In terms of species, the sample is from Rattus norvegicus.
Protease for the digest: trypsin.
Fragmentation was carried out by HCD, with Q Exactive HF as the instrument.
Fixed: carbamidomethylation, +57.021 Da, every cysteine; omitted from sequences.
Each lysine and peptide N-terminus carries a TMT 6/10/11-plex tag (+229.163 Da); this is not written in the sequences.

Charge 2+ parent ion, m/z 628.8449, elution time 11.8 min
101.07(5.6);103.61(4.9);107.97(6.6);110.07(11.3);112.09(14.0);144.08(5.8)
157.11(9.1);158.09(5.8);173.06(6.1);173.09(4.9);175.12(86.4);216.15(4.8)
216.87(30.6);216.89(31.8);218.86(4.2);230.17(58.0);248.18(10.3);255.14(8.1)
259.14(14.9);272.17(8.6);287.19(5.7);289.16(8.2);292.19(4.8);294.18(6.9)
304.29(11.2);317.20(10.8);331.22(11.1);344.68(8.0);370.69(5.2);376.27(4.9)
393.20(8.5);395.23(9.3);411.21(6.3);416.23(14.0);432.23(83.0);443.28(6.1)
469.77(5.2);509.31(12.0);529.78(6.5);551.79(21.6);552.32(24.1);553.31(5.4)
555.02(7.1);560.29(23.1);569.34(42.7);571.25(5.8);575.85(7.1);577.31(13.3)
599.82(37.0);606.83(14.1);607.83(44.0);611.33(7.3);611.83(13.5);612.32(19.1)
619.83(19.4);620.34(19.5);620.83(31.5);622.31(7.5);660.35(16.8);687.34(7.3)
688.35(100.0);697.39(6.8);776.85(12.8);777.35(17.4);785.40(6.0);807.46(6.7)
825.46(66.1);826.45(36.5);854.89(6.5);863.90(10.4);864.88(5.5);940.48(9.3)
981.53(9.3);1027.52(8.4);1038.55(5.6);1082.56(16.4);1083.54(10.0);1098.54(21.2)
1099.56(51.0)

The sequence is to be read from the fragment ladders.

Precursor at m/z 628.8449 and 2+, hence neutral mass 1255.675 Da.

The y ladder begins at 19.018 (water plus a proton) and is read from the C-terminus:
y1 175.12: +156.10 = R
y? 569.34: +394.22 = a gap, left open
y? 697.39: +128.05 = Q
y? 825.46: +128.07 = Q
y? 940.48: +115.02 = D
MH+ - last y ion: 316.20 = S with the terminal +229.16

Start at 1.007 (a proton) and follow the b series from the N-terminus:
b1 317.20: +316.19 = S with the terminal +229.16
b2 432.23: +115.03 = D
b3 560.29: +128.06 = Q
b4 688.35: +128.06 = Q
b5 785.40: +97.05 = P
b7 981.53: +196.13 = a gap consistent with P + V
b8 1082.56: +101.03 = T
From the last b ion to the whole peptide (MH+, less water): 156.11 = R

Together the steps give SDQQP(196.13 Da)TR, with each open stretch written as its mass.

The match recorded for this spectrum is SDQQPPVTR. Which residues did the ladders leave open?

- PV: calculated 196.121, observed 196.13
The peptide's calculated mass is 1255.672 Da.

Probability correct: 0.99
Fragment assignments:
m/z 101.07: immonium Q
m/z 112.09: immonium R-NH3
m/z 157.11: y(1)-H2O
m/z 158.09: y(1)-NH3
m/z 175.12: y(1)
m/z 230.17: tag ion
m/z 259.14: y(2)-NH3
m/z 294.18: internal PPV
m/z 317.20: b(1)
m/z 395.23: internal PPVT
m/z 432.23: b(2)
m/z 552.32: y(5)-NH3
m/z 560.29: b(3)
m/z 569.34: y(5)
m/z 619.83: p-H2O++
m/z 620.34: p-NH3++
m/z 660.35: a(4)
m/z 688.35: b(4)
m/z 697.39: y(6)
m/z 785.40: b(5)
m/z 807.46: y(7)-H2O
m/z 825.46: y(7)
m/z 940.48: y(8)
m/z 981.53: b(7)
m/z 1082.56: b(8)